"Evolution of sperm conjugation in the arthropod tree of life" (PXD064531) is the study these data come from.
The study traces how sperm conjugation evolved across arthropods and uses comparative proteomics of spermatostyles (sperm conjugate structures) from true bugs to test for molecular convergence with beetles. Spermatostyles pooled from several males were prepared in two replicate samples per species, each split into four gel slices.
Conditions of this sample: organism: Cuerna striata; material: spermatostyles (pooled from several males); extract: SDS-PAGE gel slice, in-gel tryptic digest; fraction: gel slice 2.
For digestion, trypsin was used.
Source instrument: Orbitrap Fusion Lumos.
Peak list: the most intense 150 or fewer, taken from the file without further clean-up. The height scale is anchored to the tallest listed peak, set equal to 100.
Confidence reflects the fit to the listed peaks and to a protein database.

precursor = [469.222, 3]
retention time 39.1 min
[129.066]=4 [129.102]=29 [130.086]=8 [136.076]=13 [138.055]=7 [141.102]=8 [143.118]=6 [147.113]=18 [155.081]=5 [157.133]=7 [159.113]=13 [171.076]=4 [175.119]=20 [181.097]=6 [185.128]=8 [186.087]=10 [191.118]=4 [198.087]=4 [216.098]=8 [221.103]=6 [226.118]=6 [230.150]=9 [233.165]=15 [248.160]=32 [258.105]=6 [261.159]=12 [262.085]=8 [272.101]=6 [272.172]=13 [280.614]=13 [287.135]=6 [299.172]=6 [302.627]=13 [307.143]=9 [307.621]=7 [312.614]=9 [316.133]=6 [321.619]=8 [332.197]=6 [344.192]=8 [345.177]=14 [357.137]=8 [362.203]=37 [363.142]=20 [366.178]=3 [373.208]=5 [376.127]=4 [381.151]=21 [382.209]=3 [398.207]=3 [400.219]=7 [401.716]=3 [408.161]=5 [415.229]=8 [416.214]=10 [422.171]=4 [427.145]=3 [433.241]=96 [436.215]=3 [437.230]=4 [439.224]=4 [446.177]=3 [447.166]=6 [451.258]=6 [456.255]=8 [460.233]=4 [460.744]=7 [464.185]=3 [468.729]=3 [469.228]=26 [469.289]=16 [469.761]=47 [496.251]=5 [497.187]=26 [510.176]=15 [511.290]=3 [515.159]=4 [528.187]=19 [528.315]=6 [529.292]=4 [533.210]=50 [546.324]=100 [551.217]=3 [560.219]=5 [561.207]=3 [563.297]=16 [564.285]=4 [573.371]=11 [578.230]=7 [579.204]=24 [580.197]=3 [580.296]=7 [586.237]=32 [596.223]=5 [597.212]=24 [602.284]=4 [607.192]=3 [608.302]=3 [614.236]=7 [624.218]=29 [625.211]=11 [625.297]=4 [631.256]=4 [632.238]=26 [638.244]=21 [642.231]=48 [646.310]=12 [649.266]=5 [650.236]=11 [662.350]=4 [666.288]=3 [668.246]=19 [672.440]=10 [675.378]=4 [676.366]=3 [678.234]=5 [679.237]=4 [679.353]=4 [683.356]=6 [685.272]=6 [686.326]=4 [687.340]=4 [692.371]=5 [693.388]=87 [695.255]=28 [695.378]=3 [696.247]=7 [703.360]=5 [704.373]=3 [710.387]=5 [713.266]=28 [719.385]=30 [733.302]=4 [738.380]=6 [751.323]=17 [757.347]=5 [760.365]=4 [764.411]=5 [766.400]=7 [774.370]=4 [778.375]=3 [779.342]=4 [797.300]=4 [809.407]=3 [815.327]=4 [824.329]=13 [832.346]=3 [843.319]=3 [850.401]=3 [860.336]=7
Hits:
1) EHNM[+15.9949]NAFLANTK [99%]
PTMs: oxidation on M4; Theoretical neutral mass: 1404.6456 Da; Share of listed intensity explained: 50%; Bonds covered: 9 of 11; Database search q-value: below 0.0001; Measured neutral mass: 1404.644 Da; Order not shown by the fragments: E1-N3
Peak labels:
546.324 → y5
433.241 → y4
693.388 → y6
642.231 → b5
362.203 → y3
248.160 → y2
624.218 → b5-H2O
129.102 → y1-H2O
713.266 → b6
695.255 → b6-H2O
381.151 → b3
363.142 → b3-H2O
528.187 → b4
147.113 → y1
233.165 → internal-FL-CO
510.176 → b4-H2O
345.177 → y3-NH3
261.159 → internal-FL
416.214 → y4-NH3
186.087 → internal-NA
230.150 → y2-H2O
312.614 → b5-H2O++
262.085 → internal-NM[+15.9949]
415.229 → y4-H2O
130.086 → y1-NH3
216.098 → internal-NT
321.619 → b5++
344.192 → y3-H2O
185.128 → internal-LA
357.137 → b6++
400.219 → internal-LANT
614.236 → a5
578.230 → b5-CH4SO
157.133 → internal-LA-CO
860.336 → b7
299.172 → internal-LAN
447.166 → internal-NM[+15.9949]NA
528.315 → y5-H2O
685.272 → a6
332.197 → internal-AFL
287.135 → internal-ANT
649.266 → b6-CH4SO
675.378 → y6-H2O
198.087 → internal-NT-H2O
376.127 → internal-NM[+15.9949]N
529.292 → y5-NH3
676.366 → y6-NH3
464.185 → b4-CH4SO